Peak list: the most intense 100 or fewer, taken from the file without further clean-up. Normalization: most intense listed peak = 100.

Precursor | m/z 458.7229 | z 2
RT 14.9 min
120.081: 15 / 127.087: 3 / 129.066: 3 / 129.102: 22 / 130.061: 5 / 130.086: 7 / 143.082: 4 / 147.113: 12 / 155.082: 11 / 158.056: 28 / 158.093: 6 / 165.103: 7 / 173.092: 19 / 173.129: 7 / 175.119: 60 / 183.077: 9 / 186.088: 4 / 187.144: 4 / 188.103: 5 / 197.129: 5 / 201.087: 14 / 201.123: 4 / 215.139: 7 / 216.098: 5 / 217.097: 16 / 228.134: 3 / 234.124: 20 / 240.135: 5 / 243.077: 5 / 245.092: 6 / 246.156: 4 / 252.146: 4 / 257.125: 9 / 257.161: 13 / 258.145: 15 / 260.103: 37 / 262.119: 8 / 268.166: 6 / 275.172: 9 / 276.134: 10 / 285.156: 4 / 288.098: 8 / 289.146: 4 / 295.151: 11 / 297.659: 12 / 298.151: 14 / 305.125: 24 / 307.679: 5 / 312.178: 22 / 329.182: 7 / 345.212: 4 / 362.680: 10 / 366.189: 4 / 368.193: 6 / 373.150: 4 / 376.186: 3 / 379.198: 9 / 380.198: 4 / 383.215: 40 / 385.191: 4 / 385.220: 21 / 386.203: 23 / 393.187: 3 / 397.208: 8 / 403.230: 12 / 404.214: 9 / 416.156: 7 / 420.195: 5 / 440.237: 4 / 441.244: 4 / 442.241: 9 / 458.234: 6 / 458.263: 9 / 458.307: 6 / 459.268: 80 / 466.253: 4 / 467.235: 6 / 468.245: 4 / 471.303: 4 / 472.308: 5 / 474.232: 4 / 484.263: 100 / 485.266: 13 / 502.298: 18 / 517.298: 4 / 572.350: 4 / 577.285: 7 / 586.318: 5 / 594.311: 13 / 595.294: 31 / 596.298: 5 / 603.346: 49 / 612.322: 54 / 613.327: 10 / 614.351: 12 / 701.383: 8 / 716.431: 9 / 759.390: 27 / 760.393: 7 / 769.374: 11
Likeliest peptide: [Carbamyl]-NFQTAHR [near certain]
Mods: carbamylation on the N-terminus; Chemical formula: C38H57N15O12; Matched intensity: 47%; Source protein: PC4 and SFRS1-interacting protein (PSIP1, O75475); Position in protein: 293-299; Residues the ladder does not order: none
Peaks accounted for: y4 at 484.263, y1 at 175.119, y5 at 612.322, y3 at 383.215, y5-NH3 at 595.294, b1 at 158.056, y6 at 759.390, b2 at 305.125, y2 at 312.178, y4-NH3²⁺ at 234.124, internal TA at 173.092, imm. F at 120.081, y5-NH3²⁺ at 298.151, y4 isotope at 485.266, y5-H2O at 594.311, y5-H2O²⁺ at 297.659, y2-NH3 at 295.151, internal TA-H2O at 155.082, y5 isotope at 613.327, internal FQ at 276.134, b2-NH3 at 288.098, b3-NH3 at 416.156, y6 isotope at 760.393, y1-NH3 at 158.093, y4-NH3 at 467.235, a1 at 130.061, y5-NH3 isotope at 596.298, y3-NH3 at 366.189, y4-H2O at 466.253

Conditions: Material from Homo sapiens was analysed. Sample conditions: clinical group: histologically normal; time: adult; material: CD4+ T cells; extract: basic reversed-phase peptide fractionation; method: basic reversed-phase fractionation, LTQ Orbitrap Elite; fraction: 08. Digested with trypsin. Dissociation method: HCD.